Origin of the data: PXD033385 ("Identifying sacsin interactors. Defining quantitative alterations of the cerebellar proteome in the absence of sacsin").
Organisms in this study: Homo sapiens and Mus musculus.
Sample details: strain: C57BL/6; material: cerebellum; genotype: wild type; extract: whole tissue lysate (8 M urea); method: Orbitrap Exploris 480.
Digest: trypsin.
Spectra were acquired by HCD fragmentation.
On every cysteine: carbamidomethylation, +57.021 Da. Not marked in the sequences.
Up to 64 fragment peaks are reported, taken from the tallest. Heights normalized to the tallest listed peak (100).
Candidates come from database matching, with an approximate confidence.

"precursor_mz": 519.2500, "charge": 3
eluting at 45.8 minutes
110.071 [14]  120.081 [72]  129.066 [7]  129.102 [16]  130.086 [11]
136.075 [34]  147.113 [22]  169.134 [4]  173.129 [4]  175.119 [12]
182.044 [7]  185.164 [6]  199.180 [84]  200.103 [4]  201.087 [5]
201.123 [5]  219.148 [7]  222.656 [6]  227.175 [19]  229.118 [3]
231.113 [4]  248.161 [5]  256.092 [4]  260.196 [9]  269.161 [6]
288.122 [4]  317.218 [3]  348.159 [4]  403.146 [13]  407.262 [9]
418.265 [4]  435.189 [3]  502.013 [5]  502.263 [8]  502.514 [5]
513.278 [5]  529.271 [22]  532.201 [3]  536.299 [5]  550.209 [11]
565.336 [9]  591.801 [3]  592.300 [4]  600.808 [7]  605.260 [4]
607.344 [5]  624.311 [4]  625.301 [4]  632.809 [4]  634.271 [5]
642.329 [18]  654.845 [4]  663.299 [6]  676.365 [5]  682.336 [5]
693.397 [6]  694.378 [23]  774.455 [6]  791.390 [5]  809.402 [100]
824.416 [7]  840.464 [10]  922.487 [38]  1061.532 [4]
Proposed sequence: AGAESDGQFQFTGIK 0.99
Modifications: none | Calculated monoisotopic mass: 1554.7314 Da | Mass error: -2.1 ppm | Intensity explained: 26% | Backbone bonds with an ion: 10 of 14 | From protein: ATP synthase F(0) complex subunit k, mitochondrial (Atp5mk, Q78IK2) | Protein's organism: Mus musculus | Order not shown by the fragments: A1-G2, E4-D6, G7-Q8
Ions assigned: 120.081 = imm(F), 147.113 = y1, 129.102 = y1-H2O, 403.146 = internal AESD, 130.086 = y1-NH3, 840.464 = y7, 260.196 = y2, 565.336 = y5, 129.066 = b2, 693.397 = y6, 676.365 = y6-NH3, 201.123 = y4-NH3++, 513.278 = y9++, 418.265 = y4, 200.103 = b3, 317.218 = y3
Likely also present: ILDSAEFIK [z=2] - 227.175 = b2, 607.344 = y5, 694.378 = y6, 809.402 = y7, 922.487 = y8